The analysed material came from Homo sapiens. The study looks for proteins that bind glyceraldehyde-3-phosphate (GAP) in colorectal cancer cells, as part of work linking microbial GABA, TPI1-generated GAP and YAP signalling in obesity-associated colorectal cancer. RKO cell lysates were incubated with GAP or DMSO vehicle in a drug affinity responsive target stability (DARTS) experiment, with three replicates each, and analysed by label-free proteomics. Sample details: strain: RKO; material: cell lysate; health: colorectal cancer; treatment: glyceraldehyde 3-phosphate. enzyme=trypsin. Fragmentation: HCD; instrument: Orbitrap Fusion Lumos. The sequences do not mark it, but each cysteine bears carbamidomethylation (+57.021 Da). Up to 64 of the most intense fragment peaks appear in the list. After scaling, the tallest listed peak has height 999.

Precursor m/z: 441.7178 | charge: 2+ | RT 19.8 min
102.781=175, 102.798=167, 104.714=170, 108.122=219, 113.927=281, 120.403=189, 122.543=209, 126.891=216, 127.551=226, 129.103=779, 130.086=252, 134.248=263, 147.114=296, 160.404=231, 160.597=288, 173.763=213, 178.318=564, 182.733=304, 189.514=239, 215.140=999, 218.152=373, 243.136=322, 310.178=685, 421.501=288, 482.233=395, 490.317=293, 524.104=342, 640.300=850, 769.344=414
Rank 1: LEASGDYK
Posterior probability: 0.99
Alternative assignments: none found
Calculated monoisotopic mass: 881.4131 Da | Error: +9.0 ppm | Matched intensity: 49% | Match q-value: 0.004 | Organism: Homo sapiens | Residues whose order the peaks leave open: A3-S4, G5-D6
Peak assignments: 129.103 = y1-H2O | 130.086 = y1-NH3 | 147.114 = y1 | 215.140 = a2 | 243.136 = b2 | 310.178 = y2 | 482.233 = y4 | 640.300 = y6 | 769.344 = y7